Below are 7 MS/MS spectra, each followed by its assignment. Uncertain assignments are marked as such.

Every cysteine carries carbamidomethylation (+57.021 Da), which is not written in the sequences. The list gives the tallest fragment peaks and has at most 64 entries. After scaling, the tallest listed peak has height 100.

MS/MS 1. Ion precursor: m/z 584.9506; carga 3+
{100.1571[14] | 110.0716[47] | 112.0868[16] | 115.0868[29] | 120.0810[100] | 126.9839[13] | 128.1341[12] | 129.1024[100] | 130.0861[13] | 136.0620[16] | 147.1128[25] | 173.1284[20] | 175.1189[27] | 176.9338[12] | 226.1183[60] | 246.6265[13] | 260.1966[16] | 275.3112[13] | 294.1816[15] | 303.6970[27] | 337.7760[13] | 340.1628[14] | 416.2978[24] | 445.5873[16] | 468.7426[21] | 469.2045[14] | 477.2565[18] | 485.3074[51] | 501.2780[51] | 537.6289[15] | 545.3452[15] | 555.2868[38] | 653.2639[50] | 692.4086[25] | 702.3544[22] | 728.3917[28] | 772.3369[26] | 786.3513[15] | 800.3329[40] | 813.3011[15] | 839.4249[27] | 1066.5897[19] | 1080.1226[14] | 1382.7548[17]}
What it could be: not identified

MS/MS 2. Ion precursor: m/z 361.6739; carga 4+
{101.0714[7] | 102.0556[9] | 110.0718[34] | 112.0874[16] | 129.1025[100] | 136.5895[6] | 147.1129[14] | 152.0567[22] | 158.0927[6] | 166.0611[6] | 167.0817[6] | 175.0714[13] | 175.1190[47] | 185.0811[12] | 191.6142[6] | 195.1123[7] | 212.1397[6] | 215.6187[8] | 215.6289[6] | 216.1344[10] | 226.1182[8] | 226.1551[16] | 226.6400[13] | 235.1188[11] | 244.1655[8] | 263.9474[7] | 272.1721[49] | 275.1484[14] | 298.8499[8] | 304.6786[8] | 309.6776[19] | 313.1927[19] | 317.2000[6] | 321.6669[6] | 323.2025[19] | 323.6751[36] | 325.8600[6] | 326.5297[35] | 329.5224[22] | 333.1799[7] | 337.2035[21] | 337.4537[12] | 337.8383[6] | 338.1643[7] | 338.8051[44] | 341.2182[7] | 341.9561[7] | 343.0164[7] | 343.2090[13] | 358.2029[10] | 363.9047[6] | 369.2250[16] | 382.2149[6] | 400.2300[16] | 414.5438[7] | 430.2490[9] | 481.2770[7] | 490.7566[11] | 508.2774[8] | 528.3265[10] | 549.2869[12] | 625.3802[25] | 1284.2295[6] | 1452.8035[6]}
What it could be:
* DSKSS(+79.97)PHPKQPR, 80%
* DSKS(+79.97)SPHPKQPR, 15%
Marked peaks for the leading candidate:
- Q immonium, 101.0714
- H immonium, 110.0718
- R-NH3 immonium, 112.0874
- y(2) 2+, 136.5895
- y(1)-NH3, 158.0927
- a(2), 175.0714
- y(1), 175.1190
- y(2), 272.1721
- y(5)-NH3 2+, 304.6786
- y(5) 2+, 313.1927
- y(3)-H2O, 382.2149
- y(3), 400.2300
- y(10) 3+, 414.5438
- y(7) 2+, 430.2490
- y(9)-H3PO4 2+, 508.2774
- y(4), 528.3265
- y(5), 625.3802

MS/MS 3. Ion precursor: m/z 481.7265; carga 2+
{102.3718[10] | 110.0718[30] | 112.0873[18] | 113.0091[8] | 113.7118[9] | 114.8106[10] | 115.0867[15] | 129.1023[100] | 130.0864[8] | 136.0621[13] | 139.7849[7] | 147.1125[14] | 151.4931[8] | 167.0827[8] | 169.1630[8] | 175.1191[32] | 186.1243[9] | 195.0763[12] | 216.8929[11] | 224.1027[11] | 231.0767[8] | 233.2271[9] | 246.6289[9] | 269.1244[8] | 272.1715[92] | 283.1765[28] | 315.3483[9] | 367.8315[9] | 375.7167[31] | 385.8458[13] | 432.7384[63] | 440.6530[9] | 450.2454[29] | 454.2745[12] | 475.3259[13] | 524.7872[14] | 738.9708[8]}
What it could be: none found

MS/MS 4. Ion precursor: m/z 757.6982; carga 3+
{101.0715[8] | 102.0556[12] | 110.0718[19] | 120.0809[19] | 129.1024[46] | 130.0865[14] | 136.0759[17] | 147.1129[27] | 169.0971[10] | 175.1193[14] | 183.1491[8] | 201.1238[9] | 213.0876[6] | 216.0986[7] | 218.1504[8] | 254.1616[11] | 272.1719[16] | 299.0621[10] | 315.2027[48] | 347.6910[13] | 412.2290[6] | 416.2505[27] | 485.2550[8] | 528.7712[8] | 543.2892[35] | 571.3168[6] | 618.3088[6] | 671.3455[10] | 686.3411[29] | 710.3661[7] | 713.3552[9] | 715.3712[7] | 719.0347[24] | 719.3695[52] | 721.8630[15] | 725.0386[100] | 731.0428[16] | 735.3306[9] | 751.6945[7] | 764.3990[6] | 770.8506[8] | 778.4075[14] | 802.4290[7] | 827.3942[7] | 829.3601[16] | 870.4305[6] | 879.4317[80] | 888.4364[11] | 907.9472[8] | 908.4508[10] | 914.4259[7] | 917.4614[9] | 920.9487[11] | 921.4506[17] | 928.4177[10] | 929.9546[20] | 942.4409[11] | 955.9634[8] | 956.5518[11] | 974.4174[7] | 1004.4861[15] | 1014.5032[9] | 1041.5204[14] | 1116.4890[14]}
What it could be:
* GRT(+79.97)RPGSFQSLSDALSDTPAK, 55%
* GRTRPGS(+79.97)FQSLSDALSDTPAK, 40%
Marked peaks for the leading candidate:
- Q immonium, 101.0715
- F immonium, 120.0809
- y(1)-H2O, 129.1024
- y(1)-NH3, 130.0865
- y(1), 147.1129
- PA internal, 169.0971
- y(2)-NH3, 201.1238
- QS internal, 216.0986
- y(2), 218.1504
- RP internal, 254.1616
- y(3), 315.2027
- b(7)-H3PO4 2+, 347.6910
- y(4), 416.2505
- b(9)-H3PO4 2+, 485.2550
- b(10)-H3PO4 2+, 528.7712
- y(6), 618.3088
- b(13)-H3PO4 2+, 686.3411
- b(14)-H3PO4 2+, 721.8630
- p-H3PO4 3+, 725.0386
- b(13) 2+, 735.3306
- p-H2O 3+, 751.6945
- b(14) 2+, 770.8506
- b(15)-H3PO4 2+, 778.4075
- y(8), 802.4290
- b(15) 2+, 827.3942
- b(17)-H3PO4 2+, 879.4317
- y(9), 917.4614
- b(17) 2+, 928.4177
- b(18)-H3PO4 2+, 929.9546
- y(10), 1004.4861

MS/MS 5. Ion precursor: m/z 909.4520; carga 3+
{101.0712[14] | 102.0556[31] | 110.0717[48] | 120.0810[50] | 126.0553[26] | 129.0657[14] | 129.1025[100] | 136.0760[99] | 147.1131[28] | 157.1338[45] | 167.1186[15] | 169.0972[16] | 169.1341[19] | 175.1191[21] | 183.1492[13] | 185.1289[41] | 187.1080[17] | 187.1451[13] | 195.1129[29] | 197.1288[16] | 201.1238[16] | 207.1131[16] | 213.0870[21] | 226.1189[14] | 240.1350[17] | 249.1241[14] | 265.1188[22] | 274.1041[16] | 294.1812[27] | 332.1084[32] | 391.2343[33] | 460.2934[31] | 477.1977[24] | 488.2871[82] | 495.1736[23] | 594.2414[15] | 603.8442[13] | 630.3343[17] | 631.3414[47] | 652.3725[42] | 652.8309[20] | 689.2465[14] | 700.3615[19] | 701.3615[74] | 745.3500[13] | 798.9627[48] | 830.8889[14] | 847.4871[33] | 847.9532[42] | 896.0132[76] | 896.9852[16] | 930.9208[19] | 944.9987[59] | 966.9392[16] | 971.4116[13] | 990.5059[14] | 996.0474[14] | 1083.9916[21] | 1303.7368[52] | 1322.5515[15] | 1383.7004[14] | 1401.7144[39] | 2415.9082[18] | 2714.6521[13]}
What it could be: none found

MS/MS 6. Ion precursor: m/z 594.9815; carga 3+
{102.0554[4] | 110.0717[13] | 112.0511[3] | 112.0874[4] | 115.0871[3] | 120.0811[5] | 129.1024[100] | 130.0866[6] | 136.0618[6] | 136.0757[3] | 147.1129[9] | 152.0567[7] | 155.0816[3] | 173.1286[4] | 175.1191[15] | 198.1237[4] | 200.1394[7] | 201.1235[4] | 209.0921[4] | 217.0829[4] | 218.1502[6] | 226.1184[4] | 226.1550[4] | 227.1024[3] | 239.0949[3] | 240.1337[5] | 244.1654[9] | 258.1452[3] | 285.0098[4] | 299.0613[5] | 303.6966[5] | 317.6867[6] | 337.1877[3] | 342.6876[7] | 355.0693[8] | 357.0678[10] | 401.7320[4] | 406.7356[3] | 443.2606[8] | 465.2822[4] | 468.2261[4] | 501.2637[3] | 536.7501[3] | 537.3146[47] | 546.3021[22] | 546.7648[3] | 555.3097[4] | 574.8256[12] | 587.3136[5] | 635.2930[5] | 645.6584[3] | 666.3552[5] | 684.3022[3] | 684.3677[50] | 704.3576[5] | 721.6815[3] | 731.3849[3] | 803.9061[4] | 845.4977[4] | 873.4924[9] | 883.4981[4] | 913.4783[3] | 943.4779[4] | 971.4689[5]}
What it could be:
* SPRIT(+79.97)PPAAKPGSPQAK, 65%
* S(+79.97)PRITPPAAKPGSPQAK, 35%
Marked peaks for the leading candidate:
- R-NH3 immonium, 112.0874
- y(1)-H2O, 129.1024
- y(1)-NH3, 130.0866
- y(1), 147.1129
- y(2)-H2O, 200.1394
- y(2)-NH3, 201.1235
- y(2), 218.1502
- PAA internal, 240.1337
- b(6)-H3PO4 2+, 317.6867
- PPAA internal, 337.1877
- y(7) 2+, 342.6876
- b(8)-H3PO4 2+, 401.7320
- y(8) 2+, 406.7356
- y(4), 443.2606
- PPAAK internal, 465.2822
- b(5)-H3PO4, 537.3146
- y(12) 2+, 574.8256
- y(6), 587.3136
- b(5), 635.2930
- y(7)-H2O, 666.3552
- y(7), 684.3677
- b(9)-H3PO4, 873.4924
- y(9), 883.4981
- a(9), 943.4779
- b(9), 971.4689

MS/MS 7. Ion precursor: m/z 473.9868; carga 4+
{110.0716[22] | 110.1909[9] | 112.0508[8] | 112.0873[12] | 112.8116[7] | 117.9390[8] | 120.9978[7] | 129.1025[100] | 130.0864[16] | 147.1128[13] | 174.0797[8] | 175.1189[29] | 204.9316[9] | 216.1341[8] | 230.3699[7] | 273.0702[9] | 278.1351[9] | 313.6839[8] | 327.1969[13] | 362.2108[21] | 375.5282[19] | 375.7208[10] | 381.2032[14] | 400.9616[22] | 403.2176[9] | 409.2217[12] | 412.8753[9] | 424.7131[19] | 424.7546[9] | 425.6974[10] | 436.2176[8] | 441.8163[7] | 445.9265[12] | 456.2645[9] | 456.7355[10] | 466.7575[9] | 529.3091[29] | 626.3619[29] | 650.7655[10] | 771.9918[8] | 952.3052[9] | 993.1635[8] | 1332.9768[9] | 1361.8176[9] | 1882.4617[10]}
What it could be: not identified

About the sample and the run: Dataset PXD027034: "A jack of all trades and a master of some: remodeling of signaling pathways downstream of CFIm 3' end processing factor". Sample source (organism): Homo sapiens. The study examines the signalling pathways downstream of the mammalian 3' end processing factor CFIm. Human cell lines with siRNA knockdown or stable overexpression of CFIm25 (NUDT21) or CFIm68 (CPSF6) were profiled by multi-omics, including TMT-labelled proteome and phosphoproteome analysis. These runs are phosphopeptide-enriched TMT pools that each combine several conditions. Instrument used: Q Exactive HF.